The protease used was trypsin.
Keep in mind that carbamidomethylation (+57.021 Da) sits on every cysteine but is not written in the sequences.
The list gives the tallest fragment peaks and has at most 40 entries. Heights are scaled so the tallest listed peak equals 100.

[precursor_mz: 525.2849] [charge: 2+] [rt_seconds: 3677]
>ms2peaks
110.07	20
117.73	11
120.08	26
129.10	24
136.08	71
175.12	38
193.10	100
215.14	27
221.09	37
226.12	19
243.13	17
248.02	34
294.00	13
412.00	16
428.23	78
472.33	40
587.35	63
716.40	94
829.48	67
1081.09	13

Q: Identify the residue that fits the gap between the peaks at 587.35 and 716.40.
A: The distance between the peaks is 129.05, which fits the residue mass of glutamate (E), 129.04.

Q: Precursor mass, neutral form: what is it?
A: 1048.555 Da, obtained as 2 × (m/z − 1.00728).

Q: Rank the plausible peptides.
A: GYLEDLIAR
Confidence in the match: 99%
Lower-ranked matches: none in contention

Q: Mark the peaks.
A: 136.08 = imm Y, 175.12 = y1, 193.10 = a2, 215.14 = int LE-CO, 221.09 = b2, 243.13 = int LE, 472.33 = y4, 587.35 = y5, 716.40 = y6, 829.48 = y7

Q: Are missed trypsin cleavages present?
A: The peptide contains none.

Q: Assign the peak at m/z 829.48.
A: That's y7 at m/z 829.48, in other words the last 7 residues (LEDLIAR), charge 1+.